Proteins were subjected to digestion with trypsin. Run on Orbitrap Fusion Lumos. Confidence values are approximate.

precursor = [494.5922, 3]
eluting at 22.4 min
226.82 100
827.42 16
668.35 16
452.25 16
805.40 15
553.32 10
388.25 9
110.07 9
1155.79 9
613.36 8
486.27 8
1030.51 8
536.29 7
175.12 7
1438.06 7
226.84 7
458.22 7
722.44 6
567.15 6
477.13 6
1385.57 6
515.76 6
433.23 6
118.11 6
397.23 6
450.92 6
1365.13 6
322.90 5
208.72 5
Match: (tmtpro)-M(ox)PQHDQLHR
Confidence: secure, 99%
Modifications: a TMTpro tag on the N-terminus and oxidation on M1
Chemical formula: C56[13C]7H101N19[15N]2O18S
Theoretical neutral mass: 1480.7530 Da
Precursor mass error: +1.2 ppm
Cleavages seen: 5 of 8
Residues whose order the peaks leave open: P2-Q3, Q6-H8
Assigned peaks:
110.07	imm. H
175.12	y1
452.25	b1
515.76	y8^2
536.29	y4-NH3
553.32	y4
613.36	b3-CH4SO
668.35	y5
805.40	y6
1030.51	y8